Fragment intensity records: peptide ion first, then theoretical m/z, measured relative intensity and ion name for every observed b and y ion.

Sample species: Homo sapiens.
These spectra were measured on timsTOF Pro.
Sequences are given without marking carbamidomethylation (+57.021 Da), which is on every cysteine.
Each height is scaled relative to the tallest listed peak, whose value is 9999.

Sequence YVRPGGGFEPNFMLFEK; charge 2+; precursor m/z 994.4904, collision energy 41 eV
419.240, Intensität 3274 b3
423.224, Intensität 3999 y3
536.308, Intensität 9999 y4
667.348, Intensität 1999 y5
1025.512, Intensität 6181 y8
1321.632, Intensität 9638 b12
1569.741, Intensität 4909 y14

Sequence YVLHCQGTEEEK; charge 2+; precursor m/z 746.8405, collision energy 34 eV
513.282, Intensität 4865 b4
673.313, Intensität 9999 b5
692.310, Intensität 5541 y6
801.371, Intensität 5810 b6
858.393, Intensität 5000 b7
980.399, Intensität 5947 y8
1117.458, Intensität 5810 y9
1217.526, Intensität 1216 b10
1230.542, Intensität 7973 y10
1346.568, Intensität 3242 b11

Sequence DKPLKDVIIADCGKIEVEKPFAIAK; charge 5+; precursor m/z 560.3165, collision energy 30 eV
291.684, Intensität 5624 b5(2+)
402.271, Intensität 9999 y4
454.266, Intensität 8124 b4
549.340, Intensität 2500 y5
566.324, Intensität 5375 y10(2+)
582.361, Intensität 2876 b5
646.392, Intensität 7875 y6
697.388, Intensität 1500 b6
774.487, Intensität 4250 y7
795.440, Intensität 4126 y14(2+)
903.530, Intensität 3501 y8
909.540, Intensität 3000 b8
1002.598, Intensität 2624 y9
1131.641, Intensität 1500 y10
1244.725, Intensität 2375 y11
1372.820, Intensität 4875 y12
1429.841, Intensität 5751 y13

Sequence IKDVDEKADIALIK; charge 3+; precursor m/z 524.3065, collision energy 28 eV
242.186, Intensität 5414 b2
260.197, Intensität 2110 y2
357.213, Intensität 2568 b3
373.281, Intensität 1835 y3
436.284, Intensität 5502 y8(2+)
456.282, Intensität 2110 b4
500.806, Intensität 5229 y9(2+)
557.402, Intensität 2661 y5
558.319, Intensität 9999 y10(2+)
564.301, Intensität 7797 b10(2+)
571.309, Intensität 2202 b5
599.819, Intensität 3579 b11(2+)
656.361, Intensität 3120 b12(2+)
665.367, Intensität 5502 y12(2+)
672.429, Intensität 6240 y6
729.414, Intensität 3852 y13(2+)
743.466, Intensität 4587 y7
828.446, Intensität 1835 b7
871.561, Intensität 4035 y8
1115.631, Intensität 1743 y10
1198.631, Intensität 7157 b11

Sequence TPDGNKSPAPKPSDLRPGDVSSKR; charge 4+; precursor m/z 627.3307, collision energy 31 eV
314.135, Intensität 4318 b3
423.227, Intensität 1600 y8(2+)
477.278, Intensität 3679 y4
483.238, Intensität 7758 b10(2+)
485.199, Intensität 4079 b5
547.285, Intensität 3840 b11(2+)
557.820, Intensität 8720 y10(2+)
576.346, Intensität 3520 y5
613.294, Intensität 1520 b6
615.333, Intensität 4079 y11(2+)
658.849, Intensität 3520 y12(2+)
691.373, Intensität 880 y6
696.841, Intensität 3200 b14(2+)
700.326, Intensität 2719 b7
707.376, Intensität 9999 y13(2+)
753.383, Intensität 1839 b15(2+)
797.379, Intensität 1839 b8
819.950, Intensität 4641 y15(2+)
845.448, Intensität 5439 y8
855.468, Intensität 4079 y16(2+)
868.416, Intensität 4318 b9
903.995, Intensität 720 y17(2+)
947.511, Intensität 5039 y18(2+)
1011.558, Intensität 1680 y19(2+)

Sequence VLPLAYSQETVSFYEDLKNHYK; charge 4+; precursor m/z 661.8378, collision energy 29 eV
310.176, Intensität 4353 y2
447.235, Intensität 5766 y3
494.334, Intensität 6235 b5
605.299, Intensität 9999 y9(2+)
657.397, Intensität 6352 b6
689.373, Intensität 7294 y5
722.349, Intensität 1529 y11(2+)
771.883, Intensität 7294 y12(2+)
822.407, Intensität 4118 y13(2+)
994.473, Intensität 5527 y16(2+)
1046.526, Intensität 2353 y8
1111.524, Intensität 4824 y18(2+)
1168.084, Intensität 3764 b20(2+)
1209.590, Intensität 6235 y9

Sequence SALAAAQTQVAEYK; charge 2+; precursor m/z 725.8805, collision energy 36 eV
272.160, Intensität 6738 b3
310.176, Intensität 2717 y2
343.198, Intensität 1196 b4
414.235, Intensität 978 b5
439.219, Intensität 9999 y3
485.272, Intensität 2610 b6
510.256, Intensität 7719 y4
609.324, Intensität 4455 y5
613.330, Intensität 4238 b7
714.378, Intensität 4672 b8
838.430, Intensität 6738 y7
966.489, Intensität 3479 y8
1037.526, Intensität 2174 y9
1108.563, Intensität 3803 y10
1179.600, Intensität 4890 y11

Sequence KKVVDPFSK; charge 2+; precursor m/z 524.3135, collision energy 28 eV
257.197, Intensität 2751 b2
356.266, Intensität 4868 b3
381.213, Intensität 2221 y3
478.266, Intensität 9999 y4
570.361, Intensität 1111 b5
593.293, Intensität 2593 y5
692.361, Intensität 1058 y6
791.430, Intensität 3015 y7
814.482, Intensität 582 b7
901.514, Intensität 3281 b8
919.525, Intensität 529 y8